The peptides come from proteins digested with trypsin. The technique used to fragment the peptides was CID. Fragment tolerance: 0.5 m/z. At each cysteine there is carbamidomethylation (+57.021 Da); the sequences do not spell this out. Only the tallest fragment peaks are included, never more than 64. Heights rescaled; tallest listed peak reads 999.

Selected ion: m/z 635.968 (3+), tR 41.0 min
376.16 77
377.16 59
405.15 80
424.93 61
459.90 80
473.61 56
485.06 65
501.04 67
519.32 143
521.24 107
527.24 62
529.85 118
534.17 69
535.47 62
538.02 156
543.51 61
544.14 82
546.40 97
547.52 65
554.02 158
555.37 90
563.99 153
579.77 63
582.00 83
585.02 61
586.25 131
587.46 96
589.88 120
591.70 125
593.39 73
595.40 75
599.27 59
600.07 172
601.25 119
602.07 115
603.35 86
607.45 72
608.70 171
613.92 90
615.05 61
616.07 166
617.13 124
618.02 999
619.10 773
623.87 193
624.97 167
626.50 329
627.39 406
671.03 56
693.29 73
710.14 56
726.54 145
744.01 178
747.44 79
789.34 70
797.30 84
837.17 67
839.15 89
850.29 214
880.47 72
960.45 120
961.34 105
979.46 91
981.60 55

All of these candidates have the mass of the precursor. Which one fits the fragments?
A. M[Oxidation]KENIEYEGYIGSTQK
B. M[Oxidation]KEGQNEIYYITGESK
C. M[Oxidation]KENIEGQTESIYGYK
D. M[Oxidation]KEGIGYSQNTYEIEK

B. b and y ion matches: 6 for A, 12 for B, 6 for C and 2 for D.

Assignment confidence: 0.98
Peak assignments:
y5	521.24
y7	797.30
y8	960.45
b3	405.15
b9^2	555.37
b11^2	693.29
b12^2	744.01
b9-H2O^2	546.40